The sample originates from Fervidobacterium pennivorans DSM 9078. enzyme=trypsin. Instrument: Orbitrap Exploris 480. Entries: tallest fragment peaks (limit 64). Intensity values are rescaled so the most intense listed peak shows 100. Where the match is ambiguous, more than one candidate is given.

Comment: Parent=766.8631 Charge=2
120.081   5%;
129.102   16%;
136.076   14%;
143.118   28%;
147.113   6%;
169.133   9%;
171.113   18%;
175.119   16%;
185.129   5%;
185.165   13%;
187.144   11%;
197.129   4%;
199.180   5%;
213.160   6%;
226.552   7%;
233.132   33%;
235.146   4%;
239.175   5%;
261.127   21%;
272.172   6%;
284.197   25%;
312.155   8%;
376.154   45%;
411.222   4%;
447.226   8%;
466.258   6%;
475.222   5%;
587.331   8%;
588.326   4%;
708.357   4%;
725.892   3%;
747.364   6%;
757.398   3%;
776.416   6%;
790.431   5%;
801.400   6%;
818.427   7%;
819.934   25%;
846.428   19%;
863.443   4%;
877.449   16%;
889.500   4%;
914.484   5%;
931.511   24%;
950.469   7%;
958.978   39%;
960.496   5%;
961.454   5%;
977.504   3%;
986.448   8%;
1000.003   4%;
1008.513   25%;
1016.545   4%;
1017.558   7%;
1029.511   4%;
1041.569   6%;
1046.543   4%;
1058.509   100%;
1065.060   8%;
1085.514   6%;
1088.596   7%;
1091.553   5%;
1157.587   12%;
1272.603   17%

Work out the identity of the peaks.
y1 175.119, y2 272.172, y5 587.331, y6 747.364, y7 846.428, y8 961.454, y9 1058.509, y10 1157.587, y11 1272.603, b2 261.127, b3 376.154, b4 475.222, b2-CH4SO 197.129, b3-CH4SO 312.155, b4-CH4SO 411.222, a2 233.132, a4 447.226, imm(F) 120.081

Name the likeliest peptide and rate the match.
1. M[+15.9949]IDVPDVC[+57.0215]PFAPR (prob. 0.99)